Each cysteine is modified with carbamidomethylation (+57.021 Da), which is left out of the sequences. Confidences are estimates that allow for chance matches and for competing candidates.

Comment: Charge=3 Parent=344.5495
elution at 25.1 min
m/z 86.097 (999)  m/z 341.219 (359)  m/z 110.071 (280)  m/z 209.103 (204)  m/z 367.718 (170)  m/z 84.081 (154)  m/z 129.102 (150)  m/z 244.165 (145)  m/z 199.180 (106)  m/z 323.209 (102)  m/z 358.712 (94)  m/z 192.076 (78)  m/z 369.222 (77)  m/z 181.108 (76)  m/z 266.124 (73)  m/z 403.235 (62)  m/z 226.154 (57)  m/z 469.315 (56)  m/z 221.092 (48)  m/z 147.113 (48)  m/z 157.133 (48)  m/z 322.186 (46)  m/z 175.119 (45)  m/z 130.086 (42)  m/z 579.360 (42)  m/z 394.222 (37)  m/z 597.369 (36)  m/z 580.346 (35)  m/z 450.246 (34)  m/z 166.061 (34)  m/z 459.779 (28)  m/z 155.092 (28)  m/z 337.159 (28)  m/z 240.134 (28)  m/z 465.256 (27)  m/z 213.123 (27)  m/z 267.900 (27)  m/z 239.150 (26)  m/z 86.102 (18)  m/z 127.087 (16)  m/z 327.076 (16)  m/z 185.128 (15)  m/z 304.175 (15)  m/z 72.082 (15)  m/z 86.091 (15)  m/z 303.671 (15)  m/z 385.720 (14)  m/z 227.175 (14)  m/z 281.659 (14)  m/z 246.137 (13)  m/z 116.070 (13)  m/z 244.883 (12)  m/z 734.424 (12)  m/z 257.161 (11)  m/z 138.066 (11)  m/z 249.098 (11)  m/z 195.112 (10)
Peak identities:
  147.113 y1 +K
  244.165 y2 +P
  341.219 y3 +P
  469.315 y4 +K
  597.369 y5 +Q
  734.424 y6 +H
  367.718 y6++
  403.235 y7++ +A
  459.779 y8++ +L
  227.175 b2 +LL
  129.102 y1-H2O
  130.086 y1-NH3
  226.154 y2-H2O
  323.209 y3-H2O
  580.346 y5-NH3
  199.180 a2
  157.133 LA-CO internal
  181.108 AH-CO internal
  185.128 LA internal
  195.112 PP internal
  209.103 AH internal
  257.161 QK internal
  266.124 HQ internal
  322.186 LAH internal
  337.159 AHQ internal
  394.222 HQK internal
  450.246 LAHQ internal
  465.256 AHQK internal
  84.081 Imm-K-NH3
  86.097 Imm-L/I
  110.071 Imm-H
Top hit: LLAHQKPPK [0.99]
Explained intensity: 82%
Protein match: ATP-dependent 6-phosphofructokinase, liver type (PFKL, P17858)
Position in protein: 387-395
Order not shown by the fragments: none

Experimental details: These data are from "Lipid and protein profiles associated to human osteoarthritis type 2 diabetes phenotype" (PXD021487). organism=Homo sapiens. The digestion used trypsin. Acquisition details: instrument Q Exactive, fragmentation HCD.